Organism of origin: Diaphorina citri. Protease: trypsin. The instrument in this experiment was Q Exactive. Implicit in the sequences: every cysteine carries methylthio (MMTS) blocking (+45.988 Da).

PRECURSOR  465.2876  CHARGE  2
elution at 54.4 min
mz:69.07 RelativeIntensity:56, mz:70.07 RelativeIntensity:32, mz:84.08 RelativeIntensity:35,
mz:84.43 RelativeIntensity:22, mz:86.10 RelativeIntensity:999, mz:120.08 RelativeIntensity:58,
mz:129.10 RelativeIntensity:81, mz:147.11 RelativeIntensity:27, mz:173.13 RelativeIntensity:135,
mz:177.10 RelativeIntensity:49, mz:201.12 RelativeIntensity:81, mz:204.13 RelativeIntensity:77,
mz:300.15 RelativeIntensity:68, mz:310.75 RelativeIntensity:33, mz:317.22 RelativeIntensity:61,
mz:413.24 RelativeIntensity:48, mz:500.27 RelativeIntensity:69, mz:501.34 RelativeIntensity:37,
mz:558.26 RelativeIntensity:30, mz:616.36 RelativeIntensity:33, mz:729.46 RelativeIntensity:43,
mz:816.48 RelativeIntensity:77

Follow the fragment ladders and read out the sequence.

Precursor (2+) at m/z 465.2876: neutral mass 928.561 Da.

Series: y; read from: C-terminus; start: water plus a proton (19.018):
y1 147.11: +128.09 = K
y2 204.13: +57.02 = G
y3 317.22: +113.09 = L/I
y5 501.34: +184.12 = a gap that could be A + L/I
y6 616.36: +115.02 = D
y7 729.46: +113.10 = L/I
y8 816.48: +87.02 = S
The last y ion falls 113.09 short of MH+, which corresponds to L/I

b ladder, read from the N-terminal end, beginning with a proton (1.007):
b2 201.12: +200.11 = a gap that could be L/I + S, or T + V
b(n) 500.27: +299.15 = a gap that could be L/I + W

The complement of y 501.34 lies 71.03 from b 500.27: A
The complement of y 317.22 lies 113.09 from b 500.27: L/I

Peptide match ISLDALIGK; calc. mass 928.559 Da. Note that the steps do not separate L from I.

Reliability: 0.99
Fragment matches: 86.10: imm. L/I | 173.13: a(2) | 201.12: b(2) | 129.10: y(1)-H2O | 204.13: y(2) | 816.48: y(8) | 500.27: b(5) | 300.15: int. LDA | 317.22: y(3) | 413.24: int. LDAL | 729.46: y(7) | 501.34: y(5) | 84.08: imm. K-NH3 | 616.36: y(6) | 147.11: y(1)